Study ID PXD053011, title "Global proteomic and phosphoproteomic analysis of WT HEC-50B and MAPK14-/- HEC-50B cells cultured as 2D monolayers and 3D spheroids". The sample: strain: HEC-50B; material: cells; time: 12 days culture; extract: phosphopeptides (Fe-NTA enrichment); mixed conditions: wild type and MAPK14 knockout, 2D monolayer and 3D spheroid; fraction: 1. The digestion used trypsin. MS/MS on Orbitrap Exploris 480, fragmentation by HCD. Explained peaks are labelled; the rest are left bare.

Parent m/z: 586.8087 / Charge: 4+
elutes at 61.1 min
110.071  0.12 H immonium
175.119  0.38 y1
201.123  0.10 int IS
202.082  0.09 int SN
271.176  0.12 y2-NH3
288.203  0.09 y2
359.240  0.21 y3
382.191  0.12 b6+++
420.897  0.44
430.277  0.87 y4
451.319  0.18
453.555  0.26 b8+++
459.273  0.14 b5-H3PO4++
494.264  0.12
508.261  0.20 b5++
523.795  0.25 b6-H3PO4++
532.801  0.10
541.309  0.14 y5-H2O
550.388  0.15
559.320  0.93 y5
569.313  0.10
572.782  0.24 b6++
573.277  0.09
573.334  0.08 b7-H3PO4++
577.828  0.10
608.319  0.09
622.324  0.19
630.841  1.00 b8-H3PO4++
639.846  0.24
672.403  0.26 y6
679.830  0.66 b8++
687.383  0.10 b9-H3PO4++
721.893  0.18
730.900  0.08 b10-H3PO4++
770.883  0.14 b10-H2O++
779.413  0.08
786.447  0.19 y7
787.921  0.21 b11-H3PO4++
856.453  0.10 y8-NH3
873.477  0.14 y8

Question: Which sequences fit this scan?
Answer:
1. [+304.2071]-HRS[+79.9663]IHEVDISNLEAALR: high